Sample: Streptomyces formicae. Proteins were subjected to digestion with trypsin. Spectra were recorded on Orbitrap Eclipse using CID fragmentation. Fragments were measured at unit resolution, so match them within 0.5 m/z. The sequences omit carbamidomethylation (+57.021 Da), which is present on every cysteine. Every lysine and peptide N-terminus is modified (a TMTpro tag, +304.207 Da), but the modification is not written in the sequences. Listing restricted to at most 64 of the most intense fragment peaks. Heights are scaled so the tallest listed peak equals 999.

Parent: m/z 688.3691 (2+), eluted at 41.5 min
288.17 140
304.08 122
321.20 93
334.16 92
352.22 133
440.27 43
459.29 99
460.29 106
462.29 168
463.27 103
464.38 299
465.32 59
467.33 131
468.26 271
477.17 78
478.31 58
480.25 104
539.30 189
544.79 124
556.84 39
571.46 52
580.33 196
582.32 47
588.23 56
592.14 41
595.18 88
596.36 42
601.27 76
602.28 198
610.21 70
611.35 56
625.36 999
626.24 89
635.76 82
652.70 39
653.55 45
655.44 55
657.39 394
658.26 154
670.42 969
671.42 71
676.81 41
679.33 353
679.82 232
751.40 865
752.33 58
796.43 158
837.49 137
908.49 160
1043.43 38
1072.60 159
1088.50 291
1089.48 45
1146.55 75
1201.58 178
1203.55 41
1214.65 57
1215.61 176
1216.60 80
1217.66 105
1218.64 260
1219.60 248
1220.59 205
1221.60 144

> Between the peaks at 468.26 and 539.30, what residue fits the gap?
The gap comes to 71.04. The residue that fits is alanine (A), residue mass 71.04.

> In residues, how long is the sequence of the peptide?
Residue count: 9.

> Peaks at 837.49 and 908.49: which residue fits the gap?
The distance between the peaks is 71.00, which fits the residue mass of alanine (A), 71.04.

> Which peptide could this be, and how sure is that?
YAPDHAEIR (near certain, 99%)

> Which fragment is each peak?
288.17 y2, 440.27 a1, 468.26 b1, 480.25 b6++, 539.30 b2, 544.79 b7++, 601.27 b8++, 625.36 y5, 626.24 y5 iso1, 679.33 parent-H2O++, 751.40 b4, 752.33 b4 iso1, 837.49 y7, 908.49 y8, 1088.50 b7, 1089.48 b7 iso1, 1201.58 b8

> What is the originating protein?
Uncharacterized protein (KY5_2708c, A0A291Q881), residues 89 to 97.

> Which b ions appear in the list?
b1, b2, b4, b6, b7 and b8.

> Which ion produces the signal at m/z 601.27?
The peak at m/z 601.27 comes from b8++, that is, the first 8 residues (YAPDHAEI), charge 2+.